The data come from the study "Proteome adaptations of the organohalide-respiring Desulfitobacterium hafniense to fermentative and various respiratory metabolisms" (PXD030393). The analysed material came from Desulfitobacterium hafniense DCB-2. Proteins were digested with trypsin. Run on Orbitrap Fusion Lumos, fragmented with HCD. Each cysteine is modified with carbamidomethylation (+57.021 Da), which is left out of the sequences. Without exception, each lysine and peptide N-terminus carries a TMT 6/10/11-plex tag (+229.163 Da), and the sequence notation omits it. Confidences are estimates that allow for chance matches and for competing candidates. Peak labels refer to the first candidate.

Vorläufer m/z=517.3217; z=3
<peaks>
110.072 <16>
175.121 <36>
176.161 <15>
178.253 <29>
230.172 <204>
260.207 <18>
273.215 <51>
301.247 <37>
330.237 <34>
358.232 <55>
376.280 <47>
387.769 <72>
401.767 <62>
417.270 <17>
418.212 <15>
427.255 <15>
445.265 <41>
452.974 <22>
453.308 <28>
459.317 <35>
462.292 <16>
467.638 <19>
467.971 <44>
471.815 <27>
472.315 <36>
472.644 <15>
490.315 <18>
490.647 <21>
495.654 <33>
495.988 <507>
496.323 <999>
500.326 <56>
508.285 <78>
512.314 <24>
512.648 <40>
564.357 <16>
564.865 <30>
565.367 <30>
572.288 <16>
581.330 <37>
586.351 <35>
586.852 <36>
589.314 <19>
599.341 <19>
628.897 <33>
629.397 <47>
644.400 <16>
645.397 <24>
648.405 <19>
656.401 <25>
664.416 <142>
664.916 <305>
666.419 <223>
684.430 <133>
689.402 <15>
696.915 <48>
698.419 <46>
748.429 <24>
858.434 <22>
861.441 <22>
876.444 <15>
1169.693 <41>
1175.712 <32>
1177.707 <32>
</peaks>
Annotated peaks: 376.280 -> y1 +K, 748.429 -> y4 +PQM(ox), 358.232 -> b1 +Q, 445.265 -> b2 +S, 401.767 -> b3²⁺ +K, 459.317 -> y2-CH4SO, 684.430 -> y4-CH4SO, 427.255 -> b2-H2O, 330.237 -> a1, 417.270 -> a2, 495.988 -> prec-CH4SO³⁺, 230.172 -> intact tag
Call: QSKPQM(ox)K
Reliability: high
PTMs: oxidation on M6
Formula: C59[13C]12H123N14[15N]3O18S
Explained intensity: 27%
Backbone bonds with an ion: 4 of 6
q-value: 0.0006
Protein's organism: Desulfitobacterium hafniense
Order not fixed by the main ion series: P4-M6